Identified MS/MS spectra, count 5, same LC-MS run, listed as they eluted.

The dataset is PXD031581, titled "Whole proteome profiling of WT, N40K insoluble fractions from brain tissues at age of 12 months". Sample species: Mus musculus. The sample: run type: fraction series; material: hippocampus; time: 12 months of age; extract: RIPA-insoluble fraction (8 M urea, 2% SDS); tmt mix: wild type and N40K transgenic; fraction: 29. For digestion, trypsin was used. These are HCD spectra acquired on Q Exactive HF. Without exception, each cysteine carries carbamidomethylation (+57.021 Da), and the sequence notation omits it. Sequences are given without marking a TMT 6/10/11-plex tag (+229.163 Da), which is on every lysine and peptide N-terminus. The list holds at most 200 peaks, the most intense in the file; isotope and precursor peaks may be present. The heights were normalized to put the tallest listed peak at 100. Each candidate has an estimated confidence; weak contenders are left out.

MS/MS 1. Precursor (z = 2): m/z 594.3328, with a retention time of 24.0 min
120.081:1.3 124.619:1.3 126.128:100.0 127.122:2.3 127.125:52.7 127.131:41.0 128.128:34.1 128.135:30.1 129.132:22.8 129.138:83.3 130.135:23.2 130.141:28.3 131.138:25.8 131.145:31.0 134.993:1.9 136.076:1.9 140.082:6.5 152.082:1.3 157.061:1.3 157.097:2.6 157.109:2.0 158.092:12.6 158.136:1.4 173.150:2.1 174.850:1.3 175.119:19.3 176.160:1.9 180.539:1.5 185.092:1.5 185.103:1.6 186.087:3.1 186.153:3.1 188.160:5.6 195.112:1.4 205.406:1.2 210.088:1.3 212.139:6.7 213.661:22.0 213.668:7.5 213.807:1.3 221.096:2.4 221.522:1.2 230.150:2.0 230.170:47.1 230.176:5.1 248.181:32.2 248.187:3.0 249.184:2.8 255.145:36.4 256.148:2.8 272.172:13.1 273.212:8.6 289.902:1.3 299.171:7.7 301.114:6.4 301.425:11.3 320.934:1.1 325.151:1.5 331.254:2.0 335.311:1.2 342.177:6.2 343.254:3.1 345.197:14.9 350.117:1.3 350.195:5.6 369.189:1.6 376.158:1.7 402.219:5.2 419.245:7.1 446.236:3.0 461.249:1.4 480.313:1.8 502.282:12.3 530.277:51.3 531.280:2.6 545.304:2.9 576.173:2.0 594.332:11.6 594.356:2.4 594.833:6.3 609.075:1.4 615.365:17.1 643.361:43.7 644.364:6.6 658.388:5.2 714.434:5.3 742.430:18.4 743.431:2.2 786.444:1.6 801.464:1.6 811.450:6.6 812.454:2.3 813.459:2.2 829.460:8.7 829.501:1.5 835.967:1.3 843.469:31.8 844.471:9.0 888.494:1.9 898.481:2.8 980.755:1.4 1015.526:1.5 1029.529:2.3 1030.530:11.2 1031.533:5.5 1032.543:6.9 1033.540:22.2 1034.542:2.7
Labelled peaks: 175.119 is y1 +R, 272.172 is y2 +P, 446.236 is y4 +SS, 545.304 is y5 +V, 658.388 is y6 +L, 786.444 is y7 +Q, 843.469 is y8 +G, 345.197 is b1 +D, 402.219 is b2 +G, 530.277 is b3 +Q, 643.361 is b4 +L, 742.430 is b5 +V, 829.460 is b6 +S, 157.109 is y1-H2O, 158.092 is y1-NH3, 255.145 is y2-NH3, 342.177 is y3-NH3, 811.450 is b6-H2O, 898.481 is b7-H2O, 502.282 is a3, 615.365 is a4, 714.434 is a5, 801.464 is a6, 594.332 is p++, 157.097 is int(SP-CO), 185.092 is int(SP), 186.087 is int(GQ), 299.171 is int(GQL), 230.170 is intact tag, 126.128 is reporter, 127.122 is reporter, 127.125 is reporter, 127.131 is reporter, 128.128 is reporter, 128.135 is reporter, 129.132 is reporter, 129.138 is reporter, 130.135 is reporter, 130.141 is reporter, 131.138 is reporter, 131.145 is reporter, 256.148 is y2-NH3 isotope, 531.280 is b3 isotope, 594.833 is p++ isotope, 644.364 is b4 isotope, 743.431 is b5 isotope, 812.454 is b6-H2O isotope, 813.459 is b6-H2O 2nd isotope, 844.471 is y8 isotope
Assignment: DGQLVSSPR, 99%
Modified residues: only the fixed ones
Chemical formula: C47[13C]4H87N14[15N]O17
Bond coverage: 8 of 8

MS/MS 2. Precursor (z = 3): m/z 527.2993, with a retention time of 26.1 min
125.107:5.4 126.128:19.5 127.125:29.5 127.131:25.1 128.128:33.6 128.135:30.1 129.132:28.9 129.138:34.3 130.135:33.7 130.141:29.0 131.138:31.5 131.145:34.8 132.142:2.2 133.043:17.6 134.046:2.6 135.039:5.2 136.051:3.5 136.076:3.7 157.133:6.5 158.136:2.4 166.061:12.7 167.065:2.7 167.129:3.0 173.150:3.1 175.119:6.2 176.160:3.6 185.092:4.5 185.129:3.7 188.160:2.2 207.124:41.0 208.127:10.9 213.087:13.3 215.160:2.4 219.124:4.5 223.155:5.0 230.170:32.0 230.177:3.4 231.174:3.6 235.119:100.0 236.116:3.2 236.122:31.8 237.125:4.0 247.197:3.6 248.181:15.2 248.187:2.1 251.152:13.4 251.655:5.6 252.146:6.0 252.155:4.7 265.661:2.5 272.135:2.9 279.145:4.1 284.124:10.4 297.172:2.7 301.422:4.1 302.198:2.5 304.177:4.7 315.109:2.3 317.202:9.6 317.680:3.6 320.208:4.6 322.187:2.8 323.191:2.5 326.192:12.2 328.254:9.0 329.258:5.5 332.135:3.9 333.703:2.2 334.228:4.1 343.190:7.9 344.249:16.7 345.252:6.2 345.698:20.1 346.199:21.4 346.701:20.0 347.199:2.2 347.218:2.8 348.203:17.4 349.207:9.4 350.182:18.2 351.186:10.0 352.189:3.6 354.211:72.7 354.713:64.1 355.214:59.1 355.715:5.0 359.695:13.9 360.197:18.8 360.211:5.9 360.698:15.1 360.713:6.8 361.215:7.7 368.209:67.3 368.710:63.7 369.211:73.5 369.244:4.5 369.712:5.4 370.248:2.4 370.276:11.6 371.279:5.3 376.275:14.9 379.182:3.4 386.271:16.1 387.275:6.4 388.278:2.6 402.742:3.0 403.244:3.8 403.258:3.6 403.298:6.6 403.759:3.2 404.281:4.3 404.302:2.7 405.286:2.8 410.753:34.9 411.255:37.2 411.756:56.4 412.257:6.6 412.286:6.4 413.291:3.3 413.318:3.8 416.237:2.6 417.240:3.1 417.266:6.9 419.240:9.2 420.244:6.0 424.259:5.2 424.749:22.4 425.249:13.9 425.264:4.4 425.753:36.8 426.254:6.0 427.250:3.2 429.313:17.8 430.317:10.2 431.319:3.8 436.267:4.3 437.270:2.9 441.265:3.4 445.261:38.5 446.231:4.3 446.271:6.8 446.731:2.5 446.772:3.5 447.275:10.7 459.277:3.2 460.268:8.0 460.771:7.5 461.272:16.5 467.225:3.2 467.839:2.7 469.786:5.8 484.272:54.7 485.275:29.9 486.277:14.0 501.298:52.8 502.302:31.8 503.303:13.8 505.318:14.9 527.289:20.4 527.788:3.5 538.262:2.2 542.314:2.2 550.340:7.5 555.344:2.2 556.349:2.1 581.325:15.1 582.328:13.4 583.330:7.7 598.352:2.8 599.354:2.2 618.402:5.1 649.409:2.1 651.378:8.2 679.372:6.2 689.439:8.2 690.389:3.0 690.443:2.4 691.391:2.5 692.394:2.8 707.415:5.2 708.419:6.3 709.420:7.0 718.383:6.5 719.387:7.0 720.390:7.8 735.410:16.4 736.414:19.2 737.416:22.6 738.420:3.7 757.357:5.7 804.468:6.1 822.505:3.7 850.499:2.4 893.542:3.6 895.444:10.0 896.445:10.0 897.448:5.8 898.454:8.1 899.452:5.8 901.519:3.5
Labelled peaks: 376.275 is y1 +K, 505.318 is y2 +E, 618.402 is y3 +I, 689.439 is y4 +A, 804.468 is y5 +D, 901.519 is y6 +P, 317.202 is b1 +S, 445.261 is b2 +Q, 542.314 is b3 +P, 679.372 is b4 +H, 446.231 is b6++ +PD, 427.250 is b2-H2O, 417.266 is a2, 651.378 is a4, 230.170 is intact tag, 126.128 is reporter, 127.125 is reporter, 127.131 is reporter, 128.128 is reporter, 128.135 is reporter, 129.132 is reporter, 129.138 is reporter, 130.135 is reporter, 130.141 is reporter, 131.138 is reporter, 131.145 is reporter, 132.142 is reporter isotope, 231.174 is intact tag isotope, 446.731 is b6++ isotope, 690.443 is y4 isotope
Assignment: SQPHPDAIEK, 90%
Modified residues: only the fixed ones
Chemical formula: C64[13C]8H116N16[15N]2O21
Bond coverage: 9 of 9

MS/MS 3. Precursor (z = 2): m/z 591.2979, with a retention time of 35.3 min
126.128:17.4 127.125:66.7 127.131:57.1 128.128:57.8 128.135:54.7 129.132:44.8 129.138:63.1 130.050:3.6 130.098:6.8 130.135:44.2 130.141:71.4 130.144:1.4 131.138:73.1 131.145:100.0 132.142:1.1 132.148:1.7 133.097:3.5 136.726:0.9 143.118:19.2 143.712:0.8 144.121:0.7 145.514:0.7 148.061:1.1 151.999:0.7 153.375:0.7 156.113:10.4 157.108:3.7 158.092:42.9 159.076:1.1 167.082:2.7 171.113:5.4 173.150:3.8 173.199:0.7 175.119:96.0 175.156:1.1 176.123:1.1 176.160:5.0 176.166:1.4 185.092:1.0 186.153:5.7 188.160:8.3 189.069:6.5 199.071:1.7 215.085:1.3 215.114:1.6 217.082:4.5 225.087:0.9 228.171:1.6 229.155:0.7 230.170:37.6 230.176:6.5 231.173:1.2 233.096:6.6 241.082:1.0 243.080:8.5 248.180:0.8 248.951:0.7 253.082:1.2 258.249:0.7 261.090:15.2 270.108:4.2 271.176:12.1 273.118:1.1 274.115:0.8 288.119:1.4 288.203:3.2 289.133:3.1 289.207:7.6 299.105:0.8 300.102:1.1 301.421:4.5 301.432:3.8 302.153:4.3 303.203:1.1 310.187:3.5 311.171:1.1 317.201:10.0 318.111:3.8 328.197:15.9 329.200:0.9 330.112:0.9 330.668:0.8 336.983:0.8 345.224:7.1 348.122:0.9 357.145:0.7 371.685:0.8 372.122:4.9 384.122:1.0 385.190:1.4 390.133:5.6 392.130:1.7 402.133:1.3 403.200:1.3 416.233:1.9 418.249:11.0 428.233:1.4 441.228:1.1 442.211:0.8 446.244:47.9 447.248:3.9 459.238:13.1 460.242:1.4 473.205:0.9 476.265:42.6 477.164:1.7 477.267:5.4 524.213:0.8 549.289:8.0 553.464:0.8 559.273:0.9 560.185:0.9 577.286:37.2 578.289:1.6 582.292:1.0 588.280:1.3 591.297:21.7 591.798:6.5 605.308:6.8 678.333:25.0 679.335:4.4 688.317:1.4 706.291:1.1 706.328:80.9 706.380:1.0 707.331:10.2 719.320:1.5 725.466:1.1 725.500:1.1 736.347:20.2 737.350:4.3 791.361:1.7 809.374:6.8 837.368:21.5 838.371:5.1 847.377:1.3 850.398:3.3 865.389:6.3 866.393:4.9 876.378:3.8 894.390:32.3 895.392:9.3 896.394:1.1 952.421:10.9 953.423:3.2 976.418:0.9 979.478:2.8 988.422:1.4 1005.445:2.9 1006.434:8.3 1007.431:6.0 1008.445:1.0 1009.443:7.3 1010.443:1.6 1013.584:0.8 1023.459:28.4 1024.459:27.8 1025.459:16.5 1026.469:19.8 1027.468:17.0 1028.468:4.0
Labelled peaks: 175.119 is y1 +R, 288.203 is y2 +L, 345.224 is y3 +G, 476.265 is y4 +M, 605.308 is y5 +E, 736.347 is y6 +M, 865.389 is y7 +E, 317.201 is b1 +S, 446.244 is b2 +E, 577.286 is b3 +M, 706.328 is b4 +E, 837.368 is b5 +M, 894.390 is b6 +G, 157.108 is y1-H2O, 158.092 is y1-NH3, 271.176 is y2-NH3, 328.197 is y3-NH3, 459.238 is y4-NH3, 588.280 is y5-NH3, 719.320 is y6-NH3, 847.377 is y7-H2O, 428.233 is b2-H2O, 559.273 is b3-H2O, 688.317 is b4-H2O, 876.378 is b6-H2O, 289.207 is a1, 418.249 is a2, 549.289 is a3, 678.333 is a4, 809.374 is a5, 866.393 is a6, 582.292 is p-H2O++, 591.297 is p++, 143.118 is int(GL-CO), 171.113 is int(GL), 189.069 is int(MG), 233.096 is int(EM-CO), 243.080 is int(EM-H2O), 261.090 is int(EM), 300.102 is int(EMG-H2O), 302.153 is int(MGL), 318.111 is int(EMG), 372.122 is int(EME-H2O), 390.133 is int(EME), 392.130 is int(MEM), 230.170 is intact tag, 126.128 is reporter, 127.125 is reporter, 127.131 is reporter, 128.128 is reporter, 128.135 is reporter, 129.132 is reporter, 129.138 is reporter, 130.135 is reporter, 130.141 is reporter, 130.144 is reporter, 131.138 is reporter, 131.145 is reporter, 132.142 is reporter isotope, 132.148 is reporter isotope, 144.121 is int(GL-CO) isotope, 176.123 is y1 isotope, 231.173 is intact tag isotope, 329.200 is y3-NH3 isotope, 447.248 is b2 isotope, 460.242 is y4-NH3 isotope, 477.267 is y4 isotope, 578.289 is b3 isotope, 591.798 is p++ isotope, 679.335 is a4 isotope, 707.331 is b4 isotope, 737.350 is y6 isotope, 838.371 is b5 isotope, 895.392 is b6 isotope, 896.394 is b6 2nd isotope
Assignment: SEMEMGLR, 99%
Modified residues: only the fixed ones
Chemical formula: C45[13C]4H85N12[15N]O16S2
Bond coverage: 7 of 7

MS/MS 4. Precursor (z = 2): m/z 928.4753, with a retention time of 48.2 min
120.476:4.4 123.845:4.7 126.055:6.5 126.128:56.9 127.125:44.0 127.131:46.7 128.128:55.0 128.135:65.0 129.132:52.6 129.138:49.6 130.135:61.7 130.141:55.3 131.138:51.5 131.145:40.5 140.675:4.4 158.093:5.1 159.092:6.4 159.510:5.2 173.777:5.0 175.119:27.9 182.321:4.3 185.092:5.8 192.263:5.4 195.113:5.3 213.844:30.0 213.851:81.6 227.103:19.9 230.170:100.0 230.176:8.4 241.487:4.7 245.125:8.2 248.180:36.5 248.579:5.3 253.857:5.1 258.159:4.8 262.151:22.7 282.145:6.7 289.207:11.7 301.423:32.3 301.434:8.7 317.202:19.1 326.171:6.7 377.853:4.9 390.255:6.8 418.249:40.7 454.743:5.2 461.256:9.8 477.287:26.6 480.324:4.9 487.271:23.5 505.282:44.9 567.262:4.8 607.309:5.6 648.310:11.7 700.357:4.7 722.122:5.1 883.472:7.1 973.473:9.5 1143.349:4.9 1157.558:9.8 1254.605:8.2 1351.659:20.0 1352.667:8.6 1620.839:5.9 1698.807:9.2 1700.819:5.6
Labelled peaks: 175.119 is y1 +R, 262.151 is y2 +S, 648.310 is y5 +WAE, 973.473 is y8 +PEV, 1157.558 is y10 +PS, 1254.605 is y11 +P, 1351.659 is y12 +P, 317.202 is b1 +S, 418.249 is b2 +T, 505.282 is b3 +S, 883.472 is b7, 158.093 is y1-NH3, 245.125 is y2-NH3, 487.271 is b3-H2O, 289.207 is a1, 390.255 is a2, 477.287 is a3, 282.145 is int(SPP), 326.171 is int(PEV), 607.309 is int(PPSPEV), 159.092 is imm(W), 230.170 is intact tag, 126.128 is reporter, 127.125 is reporter, 127.131 is reporter, 128.128 is reporter, 128.135 is reporter, 129.132 is reporter, 129.138 is reporter, 130.135 is reporter, 130.141 is reporter, 131.138 is reporter, 131.145 is reporter, 1352.667 is y12 isotope
Assignment: STSPPPSPEVWAESR, 99%
Modified residues: only the fixed ones
Chemical formula: C79[13C]4H127N20[15N]O27
Bond coverage: 9 of 14

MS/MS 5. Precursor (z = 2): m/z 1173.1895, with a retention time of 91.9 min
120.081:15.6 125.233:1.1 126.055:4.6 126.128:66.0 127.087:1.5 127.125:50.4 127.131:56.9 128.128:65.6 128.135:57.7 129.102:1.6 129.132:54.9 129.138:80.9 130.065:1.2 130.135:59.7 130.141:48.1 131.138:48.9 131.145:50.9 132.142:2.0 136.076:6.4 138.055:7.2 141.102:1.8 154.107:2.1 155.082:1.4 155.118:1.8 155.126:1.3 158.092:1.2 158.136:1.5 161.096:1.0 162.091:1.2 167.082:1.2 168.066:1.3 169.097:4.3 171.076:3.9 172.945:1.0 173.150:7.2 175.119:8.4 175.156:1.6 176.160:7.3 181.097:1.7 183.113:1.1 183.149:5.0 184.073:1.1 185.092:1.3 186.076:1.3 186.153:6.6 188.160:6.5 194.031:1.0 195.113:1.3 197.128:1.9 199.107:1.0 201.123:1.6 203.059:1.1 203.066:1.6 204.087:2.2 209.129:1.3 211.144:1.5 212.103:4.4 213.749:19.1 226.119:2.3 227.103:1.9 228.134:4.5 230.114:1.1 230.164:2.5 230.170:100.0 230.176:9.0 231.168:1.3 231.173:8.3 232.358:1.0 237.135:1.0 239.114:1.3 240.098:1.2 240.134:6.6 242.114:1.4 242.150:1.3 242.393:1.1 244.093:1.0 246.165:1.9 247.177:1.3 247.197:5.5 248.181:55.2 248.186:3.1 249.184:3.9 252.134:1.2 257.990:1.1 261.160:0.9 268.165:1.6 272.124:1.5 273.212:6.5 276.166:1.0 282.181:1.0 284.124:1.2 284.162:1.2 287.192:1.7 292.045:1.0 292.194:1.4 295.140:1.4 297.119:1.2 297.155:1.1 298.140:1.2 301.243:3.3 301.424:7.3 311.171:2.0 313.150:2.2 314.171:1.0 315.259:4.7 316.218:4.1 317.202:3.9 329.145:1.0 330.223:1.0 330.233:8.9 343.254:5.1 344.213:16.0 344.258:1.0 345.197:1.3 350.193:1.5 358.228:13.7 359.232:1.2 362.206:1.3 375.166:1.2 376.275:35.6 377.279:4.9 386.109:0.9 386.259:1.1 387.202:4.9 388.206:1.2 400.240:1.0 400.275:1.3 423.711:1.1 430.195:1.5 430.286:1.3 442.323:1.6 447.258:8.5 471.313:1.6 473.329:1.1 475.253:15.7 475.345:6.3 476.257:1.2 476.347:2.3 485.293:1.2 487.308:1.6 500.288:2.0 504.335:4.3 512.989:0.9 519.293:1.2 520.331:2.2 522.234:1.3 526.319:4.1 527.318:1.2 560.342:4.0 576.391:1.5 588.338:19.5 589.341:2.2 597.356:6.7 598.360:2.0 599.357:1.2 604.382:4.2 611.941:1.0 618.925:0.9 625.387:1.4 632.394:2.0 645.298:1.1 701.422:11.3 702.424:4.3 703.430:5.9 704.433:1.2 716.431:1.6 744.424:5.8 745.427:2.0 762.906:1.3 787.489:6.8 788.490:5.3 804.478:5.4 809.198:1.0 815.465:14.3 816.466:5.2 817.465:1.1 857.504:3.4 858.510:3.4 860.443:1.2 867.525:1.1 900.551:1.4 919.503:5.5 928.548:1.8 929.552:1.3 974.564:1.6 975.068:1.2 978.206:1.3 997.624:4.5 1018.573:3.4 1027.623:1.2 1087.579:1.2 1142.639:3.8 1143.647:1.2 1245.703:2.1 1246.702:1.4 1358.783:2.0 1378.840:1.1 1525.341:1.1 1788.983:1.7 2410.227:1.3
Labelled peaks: 376.275 is y1 +K, 475.345 is y2 +V, 576.391 is y3 +T, 787.489 is y5 +PN, 997.624 is y7 +PL, 358.228 is b1 +Q, 526.319 is b3 +PA, 597.356 is b4 +A, 744.424 is b5 +F, 857.504 is b6 +I, 330.233 is a1, 716.431 is a5, 120.081 is imm(F), 136.076 is imm(Y), 230.170 is intact tag, 126.128 is reporter, 127.125 is reporter, 127.131 is reporter, 128.128 is reporter, 128.135 is reporter, 129.132 is reporter, 129.138 is reporter, 130.135 is reporter, 130.141 is reporter, 131.138 is reporter, 131.145 is reporter, 132.142 is reporter isotope, 231.173 is intact tag isotope, 359.232 is b1 isotope, 377.279 is y1 isotope, 476.347 is y2 isotope, 527.318 is b3 isotope, 598.360 is b4 isotope, 745.427 is b5 isotope, 788.490 is y5 isotope, 858.510 is b6 isotope
Assignment: QPAAFIVTQYPLPNTVK, 99%
Modified residues: only the fixed ones
Chemical formula: C105[13C]8H179N23[15N]2O28
Bond coverage: 10 of 16